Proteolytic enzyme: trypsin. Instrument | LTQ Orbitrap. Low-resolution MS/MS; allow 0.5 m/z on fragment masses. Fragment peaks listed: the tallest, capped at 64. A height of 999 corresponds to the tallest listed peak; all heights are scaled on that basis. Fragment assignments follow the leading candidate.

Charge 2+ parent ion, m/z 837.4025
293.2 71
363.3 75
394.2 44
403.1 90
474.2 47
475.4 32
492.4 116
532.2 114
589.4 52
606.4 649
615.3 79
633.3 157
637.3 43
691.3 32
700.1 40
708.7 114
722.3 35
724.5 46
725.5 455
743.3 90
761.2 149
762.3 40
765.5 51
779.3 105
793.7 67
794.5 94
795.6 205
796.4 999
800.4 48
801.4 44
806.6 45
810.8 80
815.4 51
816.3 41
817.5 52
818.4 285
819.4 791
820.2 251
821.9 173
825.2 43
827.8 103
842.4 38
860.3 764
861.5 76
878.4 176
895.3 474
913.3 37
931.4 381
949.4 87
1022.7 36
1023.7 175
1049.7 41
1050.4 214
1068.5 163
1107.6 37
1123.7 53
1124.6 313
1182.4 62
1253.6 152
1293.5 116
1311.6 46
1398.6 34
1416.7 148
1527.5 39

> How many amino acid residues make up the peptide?
14 amino acid residues.

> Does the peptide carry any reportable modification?
Yes. Modification(s): a heavy SILAC label on K14.

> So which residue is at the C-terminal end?
K, lysine.

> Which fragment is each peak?
796.4 → y7
860.3 → b7-H2O
895.3 → y8
725.5 → y6
931.4 → b8-H2O
1124.6 → y10
878.4 → b7
1023.7 → y9
633.3 → b5-H2O
1253.6 → y11
1416.7 → y12
532.2 → b4-H2O
708.7 → y12(2+)
779.3 → b6
403.1 → b3-H2O
949.4 → b8
1107.6 → y10-NH3

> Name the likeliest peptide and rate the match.
1. EQYETQVALNESEK(+6) (prob. 99%)

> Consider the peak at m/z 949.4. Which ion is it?
The peak at m/z 949.4 is assigned to b8, which represents the first 8 residues (EQYETQVA), charge 1+.